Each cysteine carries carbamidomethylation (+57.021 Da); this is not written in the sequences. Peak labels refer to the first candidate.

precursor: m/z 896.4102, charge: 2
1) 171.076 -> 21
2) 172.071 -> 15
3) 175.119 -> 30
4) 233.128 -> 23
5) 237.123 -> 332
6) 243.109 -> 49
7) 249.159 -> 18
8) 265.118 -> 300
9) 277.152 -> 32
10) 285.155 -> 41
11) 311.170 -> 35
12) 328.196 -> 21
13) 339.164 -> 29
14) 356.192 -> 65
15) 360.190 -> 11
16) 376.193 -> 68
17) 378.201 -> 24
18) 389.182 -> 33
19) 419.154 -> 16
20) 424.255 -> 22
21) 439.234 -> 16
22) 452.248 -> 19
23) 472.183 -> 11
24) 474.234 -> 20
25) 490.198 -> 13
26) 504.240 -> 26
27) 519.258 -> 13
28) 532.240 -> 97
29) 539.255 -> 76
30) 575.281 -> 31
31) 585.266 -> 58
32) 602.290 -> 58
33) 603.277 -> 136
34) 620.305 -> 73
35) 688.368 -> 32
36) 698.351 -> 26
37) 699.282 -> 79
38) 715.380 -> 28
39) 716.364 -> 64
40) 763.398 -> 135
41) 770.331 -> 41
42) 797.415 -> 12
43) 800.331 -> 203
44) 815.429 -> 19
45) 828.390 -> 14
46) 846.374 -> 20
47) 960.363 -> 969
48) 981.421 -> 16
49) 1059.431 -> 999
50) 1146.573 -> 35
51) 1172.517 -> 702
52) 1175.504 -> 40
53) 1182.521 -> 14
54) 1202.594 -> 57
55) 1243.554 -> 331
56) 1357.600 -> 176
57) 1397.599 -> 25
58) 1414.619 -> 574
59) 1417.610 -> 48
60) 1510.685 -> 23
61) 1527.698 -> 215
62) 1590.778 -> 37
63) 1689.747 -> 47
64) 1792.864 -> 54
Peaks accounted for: [(175.119, "y1"), (376.193, "y4"), (539.255, "y5"), (699.282, "y6"), (800.331, "y7"), (960.363, "y8"), (1059.431, "y9"), (1172.517, "y10"), (1243.554, "y11"), (1357.600, "y12"), (1414.619, "y13"), (1527.698, "y14"), (265.118, "b2"), (378.201, "b3"), (620.305, "b6"), (1397.599, "y13-17"), (1510.685, "y14-17"), (360.190, "b3-18"), (532.240, "b5-17"), (602.290, "b6-18"), (603.277, "b6-17"), (715.380, "b7-18"), (716.364, "b7-17"), (815.429, "b8-17"), (237.123, "a2"), (172.071, "internal-GN"), (243.109, "internal-GNA"), (249.159, "internal-YL-28"), (277.152, "internal-YL"), (285.155, "internal-LGN"), (356.192, "internal-LGNA"), (474.234, "internal-LVCT")]
Leading candidate: TYLGNALVCTCYGGSR, 99%
Mods: only the fixed ones
Formula: C75H118N22O25S2
Calculated mass: 1790.8080 Da
Backbone bonds with an ion: 12 of 15
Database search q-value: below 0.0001
From protein: Fibronectin (FN1, P02751)
Residues: 68-83
Protein's organism: Homo sapiens
Order taken from the database: T1-Y2, G13-S15

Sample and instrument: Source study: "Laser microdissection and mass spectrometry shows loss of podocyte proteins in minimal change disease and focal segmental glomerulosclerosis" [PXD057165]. Origin (species): Homo sapiens. FFPE kidney sections on PEN slides, deparaffinized; glomeruli laser-microdissected; proteins extracted by heating at 98°C in Tris/zwittergent, reduced with TCEP, alkylated with iodoacetamide, digested with trypsin/LysC; label-free LC-MS/MS on Q Exactive. Recorded for this sample: material: kidney glomeruli (laser-microdissected, FFPE biopsy); clinical group: membranous nephropathy. The protein sample was treated with trypsin for digestion. Spectra were acquired on Q Exactive.